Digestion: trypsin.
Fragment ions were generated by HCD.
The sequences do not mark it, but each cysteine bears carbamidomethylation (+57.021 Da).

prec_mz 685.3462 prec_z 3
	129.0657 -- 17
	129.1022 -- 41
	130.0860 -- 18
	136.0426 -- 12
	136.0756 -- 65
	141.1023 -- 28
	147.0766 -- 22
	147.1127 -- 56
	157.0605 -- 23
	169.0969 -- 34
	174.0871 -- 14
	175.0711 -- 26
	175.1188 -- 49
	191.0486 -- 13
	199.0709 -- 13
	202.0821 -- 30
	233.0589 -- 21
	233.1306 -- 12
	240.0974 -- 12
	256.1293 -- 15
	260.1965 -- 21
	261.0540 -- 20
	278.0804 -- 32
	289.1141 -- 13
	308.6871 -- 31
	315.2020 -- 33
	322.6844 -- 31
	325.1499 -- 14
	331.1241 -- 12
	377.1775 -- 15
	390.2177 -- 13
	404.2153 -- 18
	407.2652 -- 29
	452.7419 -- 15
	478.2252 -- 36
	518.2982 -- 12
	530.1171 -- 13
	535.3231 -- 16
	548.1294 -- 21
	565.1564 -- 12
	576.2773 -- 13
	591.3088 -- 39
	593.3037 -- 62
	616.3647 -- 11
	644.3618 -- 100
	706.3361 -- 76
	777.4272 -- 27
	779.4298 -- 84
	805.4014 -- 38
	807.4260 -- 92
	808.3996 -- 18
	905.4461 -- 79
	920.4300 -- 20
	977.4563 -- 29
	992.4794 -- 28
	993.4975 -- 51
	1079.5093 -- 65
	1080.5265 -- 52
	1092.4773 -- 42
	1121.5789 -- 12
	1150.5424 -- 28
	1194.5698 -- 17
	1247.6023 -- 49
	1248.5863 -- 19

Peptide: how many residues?
Residue count: 19.

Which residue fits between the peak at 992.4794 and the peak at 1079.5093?
The peaks are 87.0299 apart, matching serine (S) with residue mass 87.0320.

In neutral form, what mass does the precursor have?
A neutral mass of 2053.017 Da follows from (m/z − 1.00728) × 3.

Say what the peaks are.
mz,ion
175.1188,y1+ +R
593.3037,y5+
808.3996,y7+ +TN
905.4461,y8+ +P
992.4794,y9+ +S
1079.5093,y10+ +S
1150.5424,y11+ +A
1247.6023,y12+ +P
644.3618,b6+
322.6844,b6++
807.4260,b7+ +Y
404.2153,b7++
452.7419,b8++ +P
576.2773,y5-NH3+
616.3647,a6+
779.4298,a7+
256.1293,int(PAS)
136.0756,imm. Y

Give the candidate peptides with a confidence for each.
  PVRPGHYPASSPTNPYGTR (99%)

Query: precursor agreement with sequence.
Theory gives m/z 685.3449; the error is then +1.8 ppm.

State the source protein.
Kinesin heavy chain isoform 5A (KIF5A, Q12840), residues 921 to 939.

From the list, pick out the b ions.
b6, b7 and b8.

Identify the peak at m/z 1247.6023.
At m/z 1247.6023 the ion is y12+, which denotes the last 12 residues (PASSPTNPYGTR), charge 1+.